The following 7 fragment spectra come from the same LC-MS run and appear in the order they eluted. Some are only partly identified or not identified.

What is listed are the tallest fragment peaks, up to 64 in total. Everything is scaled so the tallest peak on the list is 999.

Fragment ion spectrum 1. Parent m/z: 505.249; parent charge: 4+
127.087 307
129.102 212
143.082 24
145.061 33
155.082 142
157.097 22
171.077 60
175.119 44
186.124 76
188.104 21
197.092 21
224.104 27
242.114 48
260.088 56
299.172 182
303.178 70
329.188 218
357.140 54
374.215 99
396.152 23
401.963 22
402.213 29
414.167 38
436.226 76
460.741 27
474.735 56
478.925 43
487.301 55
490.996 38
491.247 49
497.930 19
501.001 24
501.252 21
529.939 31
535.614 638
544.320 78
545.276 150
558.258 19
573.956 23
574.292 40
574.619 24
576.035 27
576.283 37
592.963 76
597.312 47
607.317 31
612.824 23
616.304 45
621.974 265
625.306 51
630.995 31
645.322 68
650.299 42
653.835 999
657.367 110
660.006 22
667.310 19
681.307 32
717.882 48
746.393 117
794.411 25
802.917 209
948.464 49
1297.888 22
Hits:
* GPSGDP(+15.99)GKP(+15.99)GERGHP(+15.99)GLAGAR (confidence 0.75)
Fragment matches:
127.087 307 a2
129.102 212 ?
143.082 24 internal-P(+15.99)G-CO
145.061 33 internal-SG
155.082 142 b2
157.097 22 ?
171.077 60 internal-P(+15.99)G
175.119 44 y1
186.124 76 internal-GK
188.104 21 ?
197.092 21 ?
224.104 27 b3-H2O
242.114 48 b3
260.088 56 internal-SGD
299.172 182 internal-P(+15.99)GK
303.178 70 y3
329.188 218 y7^2
357.140 54 internal-PSGD
374.215 99 y4
396.152 23 b5-H2O
401.963 22 ?
402.213 29 ?
414.167 38 b5
436.226 76 y13^3
460.741 27 ?
474.735 56 ?
478.925 43 y14^3
487.301 55 y5
490.996 38 y20^4
491.247 49 y20^4 isotope
497.930 19 y15^3
501.001 24 ?
501.252 21 ?
529.939 31 ?
535.614 638 y16^3
544.320 78 y6
545.276 150 ?
558.258 19 ?
573.956 23 y17^3
574.292 40 y17^3 isotope
574.619 24 ?
576.035 27 ?
576.283 37 ?
592.963 76 y18^3
597.312 47 y12^2
607.317 31 ?
612.824 23 ?
616.304 45 ?
621.974 265 y19^3
625.306 51 ?
630.995 31 ?
645.322 68 y13-NH3^2
650.299 42 internal-P(+15.99)GERGH
653.835 999 y13^2
657.367 110 y7
660.006 22 ?
667.310 19 ?
681.307 32 b14^2
717.882 48 y14^2
746.393 117 y15^2
794.411 25 ?
802.917 209 y16^2
948.464 49 ?
1297.888 22 ?

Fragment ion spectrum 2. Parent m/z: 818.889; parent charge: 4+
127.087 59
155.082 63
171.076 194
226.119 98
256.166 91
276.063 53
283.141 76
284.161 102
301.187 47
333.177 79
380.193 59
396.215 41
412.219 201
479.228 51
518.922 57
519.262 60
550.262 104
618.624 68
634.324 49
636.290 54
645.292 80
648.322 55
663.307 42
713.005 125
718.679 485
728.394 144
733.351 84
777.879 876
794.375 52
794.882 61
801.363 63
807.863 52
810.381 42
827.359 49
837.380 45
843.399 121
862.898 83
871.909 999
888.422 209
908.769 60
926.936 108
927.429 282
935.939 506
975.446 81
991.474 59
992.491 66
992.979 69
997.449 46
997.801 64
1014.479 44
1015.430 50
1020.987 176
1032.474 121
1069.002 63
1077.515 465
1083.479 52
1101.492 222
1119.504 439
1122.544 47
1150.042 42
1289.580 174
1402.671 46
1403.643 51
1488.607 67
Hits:
* GPAGPP(+15.99)GPP(+15.99)GASGSP(+15.99)GLQGMP(+15.99)GERGGP(+15.99)GSP(+15.99)GPKGEK (confidence 0.60)
* GPAGPP(+15.99)GP(+15.99)PGASGSP(+15.99)GLQGMP(+15.99)GERGGP(+15.99)GSP(+15.99)GPKGEK (confidence 0.10)
The site of the modification is ambiguous.
Fragment matches, taking the likeliest candidate:
127.087 59 a2
155.082 63 b2
171.076 194 internal-P(+15.99)G
226.119 98 b3
256.166 91 ?
276.063 53 ?
283.141 76 b4
284.161 102 internal-P(+15.99)GL
301.187 47 ?
333.177 79 y3
380.193 59 b5
396.215 41 ?
412.219 201 internal-P(+15.99)GLQ
479.228 51 ?
518.922 57 y16^3
519.262 60 ?
550.262 104 b7
618.624 68 ?
634.324 49 ?
636.290 54 ?
645.292 80 ?
648.322 55 ?
663.307 42 ?
713.005 125 ?
718.679 485 y22^3
728.394 144 y7
733.351 84 ?
777.879 876 y16^2
794.375 52 ?
794.882 61 ?
801.363 63 ?
807.863 52 ?
810.381 42 ?
827.359 49 ?
837.380 45 ?
843.399 121 y17^2
862.898 83 y18-H2O^2
871.909 999 y18^2
888.422 209 b11
908.769 60 ?
926.936 108 y19-H2O^2
927.429 282 y30^3
935.939 506 y19^2
975.446 81 b12
991.474 59 ?
992.491 66 ?
992.979 69 ?
997.449 46 ?
997.801 64 ?
1014.479 44 ?
1015.430 50 ?
1020.987 176 y21^2
1032.474 121 b13
1069.002 63 y22-NH3^2
1077.515 465 y22^2
1083.479 52 ?
1101.492 222 b14-H2O
1119.504 439 b14
1122.544 47 ?
1150.042 42 ?
1289.580 174 b16
1402.671 46 b17
1403.643 51 ?
1488.607 67 ?

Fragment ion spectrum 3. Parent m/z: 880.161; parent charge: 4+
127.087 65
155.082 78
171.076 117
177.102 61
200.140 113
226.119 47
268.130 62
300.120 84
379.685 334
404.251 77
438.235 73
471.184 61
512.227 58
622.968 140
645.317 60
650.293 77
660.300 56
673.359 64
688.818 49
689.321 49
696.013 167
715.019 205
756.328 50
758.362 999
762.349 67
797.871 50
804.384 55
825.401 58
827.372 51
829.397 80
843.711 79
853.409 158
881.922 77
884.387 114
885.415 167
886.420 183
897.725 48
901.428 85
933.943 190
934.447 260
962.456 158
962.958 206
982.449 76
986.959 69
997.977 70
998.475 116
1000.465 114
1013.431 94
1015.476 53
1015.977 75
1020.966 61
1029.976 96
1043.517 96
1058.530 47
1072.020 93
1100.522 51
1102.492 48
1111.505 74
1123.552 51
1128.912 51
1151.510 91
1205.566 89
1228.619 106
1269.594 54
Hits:
* GAP(+15.99)GDRGEAGPP(+15.99)GPAGFAGPP(+15.99)GADGQP(+15.99)GAKGEPGDTGVK (confidence 0.30)
Fragment matches:
127.087 65 ?
155.082 78 ?
171.076 117 ?
177.102 61 ?
200.140 113 ?
226.119 47 internal-AGP
268.130 62 internal-GPP(+15.99)
300.120 84 ?
379.685 334 ?
404.251 77 y4
438.235 73 ?
471.184 61 ?
512.227 58 ?
622.968 140 y20^3
645.317 60 ?
650.293 77 ?
660.300 56 b15^2
673.359 64 y7
688.818 49 b16^2
689.321 49 b16^2 isotope
696.013 167 ?
715.019 205 ?
756.328 50 b8
758.362 999 ?
762.349 67 b17^2
797.871 50 b18^2
804.384 55 ?
825.401 58 ?
827.372 51 b9
829.397 80 ?
843.711 79 ?
853.409 158 ?
881.922 77 ?
884.387 114 b10
885.415 167 y19^2
886.420 183 ?
897.725 48 ?
901.428 85 ?
933.943 190 y20^2
934.447 260 y20^2 isotope
962.456 158 y21^2
962.958 206 y21^2 isotope
982.449 76 ?
986.959 69 b23-NH3^2
997.977 70 y22^2
998.475 116 y22^2 isotope
1000.465 114 b34^3
1013.431 94 ?
1015.476 53 ?
1015.977 75 ?
1020.966 61 ?
1029.976 96 ?
1043.517 96 ?
1058.530 47 y11
1072.020 93 ?
1100.522 51 ?
1102.492 48 ?
1111.505 74 ?
1123.552 51 ?
1128.912 51 ?
1151.510 91 b13
1205.566 89 ?
1228.619 106 y13
1269.594 54 ?

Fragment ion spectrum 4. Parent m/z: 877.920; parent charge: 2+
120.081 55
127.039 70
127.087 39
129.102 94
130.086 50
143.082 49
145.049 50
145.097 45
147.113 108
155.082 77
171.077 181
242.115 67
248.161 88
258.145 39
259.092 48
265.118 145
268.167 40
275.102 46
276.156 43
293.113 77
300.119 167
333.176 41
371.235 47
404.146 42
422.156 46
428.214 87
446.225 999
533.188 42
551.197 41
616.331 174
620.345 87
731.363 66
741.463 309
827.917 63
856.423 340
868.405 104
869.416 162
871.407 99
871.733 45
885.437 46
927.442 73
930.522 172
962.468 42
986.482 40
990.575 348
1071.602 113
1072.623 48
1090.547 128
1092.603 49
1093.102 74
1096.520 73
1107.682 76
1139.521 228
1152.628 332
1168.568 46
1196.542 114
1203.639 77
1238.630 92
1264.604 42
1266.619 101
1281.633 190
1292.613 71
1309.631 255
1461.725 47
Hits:
* EYEELC(+57.02)PRGPGFATK via the M+1 peak (confidence 0.99)
Residues whose order the peaks leave open: E1-Y2, P7-G9, P10-A13
Fragment matches:
120.081 55 F immonium
127.039 70 ?
127.087 39 ?
129.102 94 y1-H2O
130.086 50 y1-NH3
143.082 49 ?
145.049 50 ?
145.097 45 ?
147.113 108 y1
155.082 77 ?
171.077 181 ?
242.115 67 ?
248.161 88 y2
258.145 39 ?
259.092 48 ?
265.118 145 a2
268.167 40 ?
275.102 46 b2-H2O
276.156 43 ?
293.113 77 b2
300.119 167 ?
333.176 41 ?
371.235 47 ?
404.146 42 b3-H2O
422.156 46 b3
428.214 87 ?
446.225 999 ?
533.188 42 b4-H2O
551.197 41 b4
616.331 174 ?
620.345 87 y6
731.363 66 y13^2
741.463 309 ?
827.917 63 ?
856.423 340 ?
868.405 104 parent-H2O^2
869.416 162 ?
871.407 99 ?
871.733 45 ?
885.437 46 ?
927.442 73 ?
930.522 172 y9
962.468 42 ?
986.482 40 ?
990.575 348 ?
1071.602 113 ?
1072.623 48 ?
1090.547 128 y10
1092.603 49 ?
1093.102 74 ?
1096.520 73 ?
1107.682 76 ?
1139.521 228 ?
1152.628 332 ?
1168.568 46 ?
1196.542 114 ?
1203.639 77 y11
1238.630 92 ?
1264.604 42 ?
1266.619 101 ?
1281.633 190 ?
1292.613 71 ?
1309.631 255 ?
1461.725 47 y13

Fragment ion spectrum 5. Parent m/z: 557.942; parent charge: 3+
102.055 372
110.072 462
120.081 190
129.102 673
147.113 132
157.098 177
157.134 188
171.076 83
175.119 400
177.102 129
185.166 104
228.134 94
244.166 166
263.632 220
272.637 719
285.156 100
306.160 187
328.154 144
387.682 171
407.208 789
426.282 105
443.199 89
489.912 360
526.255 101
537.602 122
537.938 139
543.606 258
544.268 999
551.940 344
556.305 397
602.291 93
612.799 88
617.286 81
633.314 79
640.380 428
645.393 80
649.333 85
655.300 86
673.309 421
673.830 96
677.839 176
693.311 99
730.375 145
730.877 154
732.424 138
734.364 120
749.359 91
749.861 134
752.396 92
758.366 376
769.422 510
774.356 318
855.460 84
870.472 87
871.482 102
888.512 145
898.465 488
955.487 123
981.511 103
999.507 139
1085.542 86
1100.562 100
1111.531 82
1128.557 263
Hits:
* (+43.01)-ILRVDEETEHTMR (confidence 0.80)
Fragment matches:
102.055 372 E immonium
110.072 462 H immonium
120.081 190 ?
129.102 673 a1
147.113 132 ?
157.098 177 b1
157.134 188 ?
171.076 83 ?
175.119 400 y1
177.102 129 ?
185.166 104 ?
228.134 94 ?
244.166 166 ?
263.632 220 y4-H2O^2
272.637 719 y4^2
285.156 100 ?
306.160 187 y2
328.154 144 y5-H2O^2
387.682 171 y6^2
407.208 789 y3
426.282 105 b3
443.199 89 y7-H2O^2
489.912 360 ?
526.255 101 y4-H2O
537.602 122 ?
537.938 139 ?
543.606 258 ?
544.268 999 y4
551.940 344 parent-H2O^3
556.305 397 ?
602.291 93 ?
612.799 88 ?
617.286 81 ?
633.314 79 b10^2
640.380 428 b5
645.393 80 ?
649.333 85 ?
655.300 86 y5-H2O
673.309 421 y5
673.830 96 ?
677.839 176 ?
693.311 99 y11-NH3^2
730.375 145 ?
730.877 154 ?
732.424 138 ?
734.364 120 ?
749.359 91 b12^2
749.861 134 b12^2 isotope
752.396 92 b6-NH3
758.366 376 y12^2
769.422 510 b6
774.356 318 y6
855.460 84 ?
870.472 87 a7
871.482 102 ?
888.512 145 ?
898.465 488 b7
955.487 123 ?
981.511 103 b8-H2O
999.507 139 b8
1085.542 86 ?
1100.562 100 a9
1111.531 82 b9-NH3
1128.557 263 b9

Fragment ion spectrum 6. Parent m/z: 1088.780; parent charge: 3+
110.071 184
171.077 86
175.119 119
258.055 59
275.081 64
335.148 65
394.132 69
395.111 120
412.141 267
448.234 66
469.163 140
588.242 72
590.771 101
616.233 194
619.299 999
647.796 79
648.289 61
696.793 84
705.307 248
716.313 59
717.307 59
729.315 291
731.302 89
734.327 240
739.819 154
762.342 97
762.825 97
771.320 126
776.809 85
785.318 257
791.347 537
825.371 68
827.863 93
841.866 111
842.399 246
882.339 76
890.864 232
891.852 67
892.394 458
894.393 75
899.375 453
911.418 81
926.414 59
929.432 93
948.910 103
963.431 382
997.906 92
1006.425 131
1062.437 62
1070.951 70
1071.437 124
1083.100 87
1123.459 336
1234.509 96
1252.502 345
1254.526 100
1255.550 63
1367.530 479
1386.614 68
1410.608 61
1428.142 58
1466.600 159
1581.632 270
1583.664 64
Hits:
* C(+57.02)NHGFILSHNNDC(+57.02)IDVDEC(+57.02)ATGN(+0.98)GNLC(+57.02)R via the M+1 peak (confidence 0.90)
Residues whose order the peaks leave open: C1-N2, H9-N10, G24-N25
Fragment matches:
110.071 184 H immonium
171.077 86 ?
175.119 119 y1
258.055 59 b2-NH3
275.081 64 b2
335.148 65 y2
394.132 69 b3-H2O
395.111 120 b3-NH3
412.141 267 b3
448.234 66 y3
469.163 140 b4
588.242 72 ?
590.771 101 b10^2
616.233 194 b5
619.299 999 y5
647.796 79 b11^2
648.289 61 ?
696.793 84 b12-NH3^2
705.307 248 b12^2
716.313 59 ?
717.307 59 y6-NH3
729.315 291 b6
731.302 89 ?
734.327 240 y6
739.819 154 ?
762.342 97 ?
762.825 97 ?
771.320 126 ?
776.809 85 b13-NH3^2
785.318 257 b13^2
791.347 537 y7
825.371 68 b7-NH3
827.863 93 ?
841.866 111 b14^2
842.399 246 b7
882.339 76 ?
890.864 232 b15-NH3^2
891.852 67 ?
892.394 458 y8
894.393 75 ?
899.375 453 b15^2
911.418 81 b8-H2O
926.414 59 ?
929.432 93 b8
948.910 103 b16^2
963.431 382 y9
997.906 92 b17-NH3^2
1006.425 131 b17^2
1062.437 62 b18-NH3^2
1070.951 70 b18^2
1071.437 124 ?
1083.100 87 ?
1123.459 336 y10
1234.509 96 y11-H2O
1252.502 345 y11
1254.526 100 ?
1255.550 63 ?
1367.530 479 y12
1386.614 68 ?
1410.608 61 ?
1428.142 58 ?
1466.600 159 y13
1581.632 270 y14
1583.664 64 ?

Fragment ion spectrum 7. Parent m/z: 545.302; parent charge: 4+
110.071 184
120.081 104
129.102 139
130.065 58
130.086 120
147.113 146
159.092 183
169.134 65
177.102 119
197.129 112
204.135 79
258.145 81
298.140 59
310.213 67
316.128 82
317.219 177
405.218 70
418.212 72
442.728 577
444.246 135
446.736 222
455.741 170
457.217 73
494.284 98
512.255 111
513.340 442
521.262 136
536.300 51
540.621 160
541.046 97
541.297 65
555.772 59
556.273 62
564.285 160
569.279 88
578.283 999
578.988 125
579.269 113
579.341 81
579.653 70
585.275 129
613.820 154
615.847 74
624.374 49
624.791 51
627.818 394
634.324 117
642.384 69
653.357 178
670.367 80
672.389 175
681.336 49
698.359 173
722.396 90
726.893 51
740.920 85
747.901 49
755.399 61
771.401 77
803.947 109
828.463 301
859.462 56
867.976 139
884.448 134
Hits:
* QGRN(+0.98)GAIHIFREIIQPAEK (confidence 0.85)
Residues whose order the peaks leave open: Q1-N4, G5-A6, F10-I14, P16-E18
Fragment matches:
110.071 184 H immonium
120.081 104 F immonium
129.102 139 y1-H2O
130.065 58 ?
130.086 120 y1-NH3
147.113 146 y1
159.092 183 ?
169.134 65 ?
177.102 119 ?
197.129 112 ?
204.135 79 ?
258.145 81 y2-H2O
298.140 59 internal-PAE
310.213 67 ?
316.128 82 ?
317.219 177 ?
405.218 70 ?
418.212 72 b8^2
442.728 577 ?
444.246 135 y4
446.736 222 ?
455.741 170 ?
457.217 73 b4
494.284 98 y12^3
512.255 111 ?
513.340 442 ?
521.262 136 ?
536.300 51 b14^3
540.621 160 ?
541.046 97 parent-NH3^4
541.297 65 parent-NH3^4 isotope
555.772 59 ?
556.273 62 ?
564.285 160 ?
569.279 88 ?
578.283 999 ?
578.988 125 b15^3
579.269 113 ?
579.341 81 ?
579.653 70 ?
585.275 129 b6
613.820 154 ?
615.847 74 y10^2
624.374 49 ?
624.791 51 ?
627.818 394 ?
634.324 117 ?
642.384 69 ?
653.357 178 ?
670.367 80 a7
672.389 175 y11^2
681.336 49 b7-NH3
698.359 173 b7
722.396 90 ?
726.893 51 ?
740.920 85 y12^2
747.901 49 ?
755.399 61 ?
771.401 77 ?
803.947 109 b14^2
828.463 301 ?
859.462 56 b15-NH3^2
867.976 139 b15^2
884.448 134 ?

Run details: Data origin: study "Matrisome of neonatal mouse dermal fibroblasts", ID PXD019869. The sample analysed here came from Mus musculus. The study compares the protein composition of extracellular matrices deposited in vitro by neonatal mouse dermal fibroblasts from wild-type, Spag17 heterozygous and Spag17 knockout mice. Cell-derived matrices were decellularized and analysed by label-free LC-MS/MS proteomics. Sample conditions: material: extracellular matrix deposited by neonatal dermal fibroblasts; genotype: wild type; extract: decellularized matrix, urea solubilized, deglycosylated, Lys-C/trypsin digest. Protease: trypsin. The mass spectrometer used for acquisition was LTQ Orbitrap Velos.